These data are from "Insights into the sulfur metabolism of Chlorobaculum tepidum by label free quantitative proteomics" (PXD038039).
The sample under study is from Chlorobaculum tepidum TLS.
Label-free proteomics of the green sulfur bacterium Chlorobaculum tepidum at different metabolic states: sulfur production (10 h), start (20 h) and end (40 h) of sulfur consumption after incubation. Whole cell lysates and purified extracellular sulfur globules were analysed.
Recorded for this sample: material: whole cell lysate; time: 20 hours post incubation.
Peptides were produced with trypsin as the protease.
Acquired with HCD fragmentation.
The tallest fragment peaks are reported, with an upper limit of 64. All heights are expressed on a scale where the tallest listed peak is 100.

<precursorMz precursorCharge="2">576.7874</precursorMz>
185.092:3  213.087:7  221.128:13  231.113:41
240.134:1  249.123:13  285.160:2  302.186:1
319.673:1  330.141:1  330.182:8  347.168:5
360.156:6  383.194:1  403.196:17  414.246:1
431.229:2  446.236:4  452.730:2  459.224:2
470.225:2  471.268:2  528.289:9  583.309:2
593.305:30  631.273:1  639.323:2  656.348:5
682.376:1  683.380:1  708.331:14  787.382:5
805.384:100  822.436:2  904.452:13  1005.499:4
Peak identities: 347.168 (y3), 446.236 (y4), 593.305 (y5), 708.331 (y6), 805.384 (y7), 403.196 (y7++), 904.452 (y8), 452.730 (y8++), 1005.499 (y9), 249.123 (b2), 330.141 (y3-NH3), 231.113 (b2-H2O), 330.182 (b3-H2O), 221.128 (a2), 185.092 (int. PD-CO), 213.087 (int. PD), 360.156 (int. PDF), 459.224 (int. VPDF), 631.273 (int. PDFVGD)
Top candidate: FTVPDFVGDR - secure, 99%
Error: -0.8 ppm
Share of listed intensity explained: 88%
Cleavages seen: 7 of 9
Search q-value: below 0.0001
Protein match: Sodium:solute symporter family protein (CT1806, Q8KBI1)
Residues: 101-110
Neutral mass: 1151.560 Da